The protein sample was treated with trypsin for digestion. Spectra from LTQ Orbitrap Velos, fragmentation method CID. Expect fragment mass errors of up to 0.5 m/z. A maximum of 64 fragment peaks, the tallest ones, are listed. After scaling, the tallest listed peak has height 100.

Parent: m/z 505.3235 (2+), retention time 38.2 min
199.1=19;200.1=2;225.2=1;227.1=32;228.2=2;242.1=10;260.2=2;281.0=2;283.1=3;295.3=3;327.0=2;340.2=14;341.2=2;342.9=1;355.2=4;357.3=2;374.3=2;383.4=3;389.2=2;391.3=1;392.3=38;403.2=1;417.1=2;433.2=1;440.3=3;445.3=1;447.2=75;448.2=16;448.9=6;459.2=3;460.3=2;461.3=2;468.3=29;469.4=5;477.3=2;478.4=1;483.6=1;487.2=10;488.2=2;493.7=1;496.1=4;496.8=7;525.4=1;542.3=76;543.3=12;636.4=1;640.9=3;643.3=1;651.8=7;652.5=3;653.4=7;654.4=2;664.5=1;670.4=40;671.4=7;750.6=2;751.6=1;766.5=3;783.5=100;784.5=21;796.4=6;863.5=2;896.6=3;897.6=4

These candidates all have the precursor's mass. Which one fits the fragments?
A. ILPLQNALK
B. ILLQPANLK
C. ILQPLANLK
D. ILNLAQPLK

B (ILLQPANLK).

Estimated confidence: 99%
Peaks accounted for: y2 = 260.2; y3 = 374.3; y5 = 542.3; y6 = 670.4; y7 = 783.5; y7(2+) = 392.3; y8 = 896.6; y8(2+) = 448.9; b2 = 227.1; b3 = 340.2; b4 = 468.3; b8 = 863.5; y2-18 = 242.1; y6-17 = 653.4; y7-17 = 766.5; a2 = 199.1; b4 isotope = 469.4; y5 isotope = 543.3; y6-17 isotope = 654.4; y6 isotope = 671.4; y7 isotope = 784.5